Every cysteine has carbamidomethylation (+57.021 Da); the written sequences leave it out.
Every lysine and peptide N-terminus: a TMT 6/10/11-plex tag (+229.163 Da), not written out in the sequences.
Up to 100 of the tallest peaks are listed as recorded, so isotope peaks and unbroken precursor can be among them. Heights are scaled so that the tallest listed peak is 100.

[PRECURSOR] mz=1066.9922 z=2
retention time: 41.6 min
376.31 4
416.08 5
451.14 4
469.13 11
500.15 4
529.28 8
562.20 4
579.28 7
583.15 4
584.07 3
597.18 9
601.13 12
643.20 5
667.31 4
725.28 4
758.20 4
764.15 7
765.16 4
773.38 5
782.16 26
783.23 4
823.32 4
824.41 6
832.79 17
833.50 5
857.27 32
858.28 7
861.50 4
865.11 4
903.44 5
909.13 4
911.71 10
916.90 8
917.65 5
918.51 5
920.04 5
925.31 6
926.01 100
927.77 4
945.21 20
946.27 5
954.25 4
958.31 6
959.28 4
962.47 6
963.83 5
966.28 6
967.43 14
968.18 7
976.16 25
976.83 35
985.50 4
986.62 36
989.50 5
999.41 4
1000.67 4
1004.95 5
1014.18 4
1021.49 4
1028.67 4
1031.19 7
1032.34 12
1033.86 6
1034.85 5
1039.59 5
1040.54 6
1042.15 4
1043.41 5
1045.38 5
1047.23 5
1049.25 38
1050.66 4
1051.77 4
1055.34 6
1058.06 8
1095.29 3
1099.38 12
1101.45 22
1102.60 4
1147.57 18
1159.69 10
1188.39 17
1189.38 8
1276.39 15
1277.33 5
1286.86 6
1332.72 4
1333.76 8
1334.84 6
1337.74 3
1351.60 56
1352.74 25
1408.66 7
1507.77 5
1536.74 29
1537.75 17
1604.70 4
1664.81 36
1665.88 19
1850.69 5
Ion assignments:
416.08  b1+
451.14  y3-H2O+
469.13  y3+
529.28  b2+
597.18  y4+
643.20  b3+
725.28  y5+
758.20  b4+
782.16  y6+
783.23  y6+ 13C
857.27  b5+
858.28  b5+ 13C
945.21  y7+
946.27  y7+ 13C
958.31  a6+
986.62  b6+
1032.34  y8+
1058.06  precursor-H2O++
1101.45  b7+
1102.60  b7+ 13C
1147.57  y9+
1188.39  b8+
1189.38  b8+ 13C
1276.39  y10+
1277.33  y10+ 13C
1351.60  b9+
1352.74  b9+ 13C
1408.66  b10+
1536.74  b11+
1537.75  b11+ 13C
1604.70  y13+
1664.81  b12+
1665.88  b12+ 13C
1850.69  b13+
Proposed sequence: WINDVEDSYGQQWTY (99%)
Chemical formula: C95[13C]4H134N21[15N]O31
Explained intensity: 47%
Bond coverage: 13 of 14
Species: Homo sapiens
Measured neutral mass: 2131.970 Da
Residues the ladder does not order: T14-Y15

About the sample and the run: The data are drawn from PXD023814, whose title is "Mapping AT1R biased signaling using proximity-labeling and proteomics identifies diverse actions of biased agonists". Taxon: Homo sapiens. Conditions of this sample: material: cells (streptavidin-enriched proximity-labeled proteins); genotype: doxycycline-inducible AT1R-APEX overexpression; extract: biotin-streptavidin enrichment; method: TMT multiplexed labeling, Orbitrap. Proteins were digested with trypsin. Ions fragmented via CID. Fragment masses are of low resolution, good to about 0.5 m/z.